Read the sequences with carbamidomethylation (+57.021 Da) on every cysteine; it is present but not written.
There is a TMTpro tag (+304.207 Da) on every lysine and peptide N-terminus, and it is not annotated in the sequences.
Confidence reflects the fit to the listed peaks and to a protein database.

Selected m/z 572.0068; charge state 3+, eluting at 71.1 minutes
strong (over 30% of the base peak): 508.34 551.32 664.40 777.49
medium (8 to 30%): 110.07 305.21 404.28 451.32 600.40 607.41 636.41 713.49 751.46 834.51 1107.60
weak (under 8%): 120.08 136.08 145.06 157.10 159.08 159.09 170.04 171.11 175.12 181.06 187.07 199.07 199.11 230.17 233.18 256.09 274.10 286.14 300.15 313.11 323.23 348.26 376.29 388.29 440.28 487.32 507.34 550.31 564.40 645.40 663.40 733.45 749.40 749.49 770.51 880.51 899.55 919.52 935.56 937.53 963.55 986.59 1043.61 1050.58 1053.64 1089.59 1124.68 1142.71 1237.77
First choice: VM(+15.99)LLGESGVGK 0.98
Precursor mass error: -0.4 ppm
Share of listed intensity explained: 84%
Cleavages seen: 10 of 10
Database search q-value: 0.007
Source protein: GTP-binding protein REM 2 (Rem2, Q9WTY2)
Order not fixed by the main ion series: none
Peak labels: 451.32 -> y1 | 508.34 -> y2 | 607.41 -> y3 | 751.46 -> y5 | 880.51 -> y6 | 937.53 -> y7 | 404.28 -> b1 | 551.32 -> b2 | 664.40 -> b3 | 777.49 -> b4 | 834.51 -> b5 | 963.55 -> b6 | 1050.58 -> b7 | 1107.60 -> b8 | 733.45 -> y5-H2O | 919.52 -> y7-H2O | 487.32 -> b2-CH4SO | 600.40 -> b3-CH4SO | 713.49 -> b4-CH4SO | 770.51 -> b5-CH4SO | 899.55 -> b6-CH4SO | 986.59 -> b7-CH4SO | 1043.61 -> b8-CH4SO | 1089.59 -> b8-H2O | 376.29 -> a1 | 636.41 -> a3 | 749.49 -> a4 | 935.56 -> a6 | 145.06 -> int SG | 157.10 -> int GV | 159.08 -> int GE-CO | 171.11 -> int LG | 187.07 -> int GE | 256.09 -> int GES-H2O | 274.10 -> int GES | 300.15 -> int LGE | 305.21 -> intact tag

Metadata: The sample was taken from Rattus norvegicus. Experimental condition: material: hippocampus; time: young adult (8 weeks old at start); tmt mix: ethanol gavage and water gavage rats; fraction: 11. Proteolysis was carried out with trypsin. Recorded on Q Exactive HF.